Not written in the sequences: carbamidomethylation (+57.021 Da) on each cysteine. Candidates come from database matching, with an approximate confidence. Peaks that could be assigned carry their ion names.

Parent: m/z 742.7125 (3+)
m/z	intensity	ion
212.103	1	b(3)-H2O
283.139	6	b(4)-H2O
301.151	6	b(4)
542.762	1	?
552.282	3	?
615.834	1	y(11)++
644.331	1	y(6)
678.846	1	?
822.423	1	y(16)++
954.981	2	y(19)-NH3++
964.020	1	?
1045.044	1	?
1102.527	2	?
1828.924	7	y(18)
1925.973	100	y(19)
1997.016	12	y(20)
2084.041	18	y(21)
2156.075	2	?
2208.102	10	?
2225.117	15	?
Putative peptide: AASAPANGGAEVKPYTPPQASNK (very likely, 90%)
Monoisotopic mass: 2225.1077 Da
Error: +3.6 ppm
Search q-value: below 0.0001
Source protein: Peptidase, M23/M37 family (BruAb1_0900, Q57DL9)
Protein positions: 263-285

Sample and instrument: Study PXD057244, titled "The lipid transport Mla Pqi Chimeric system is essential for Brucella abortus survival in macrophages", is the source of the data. Sample source (organism): Brucella abortus. Sample conditions: material: cell lysate; extract: Strep-tag affinity pull-down of MpcA (MagStrep XT beads). Proteins were cut into peptides with trypsin. MS used: timsTOF Pro.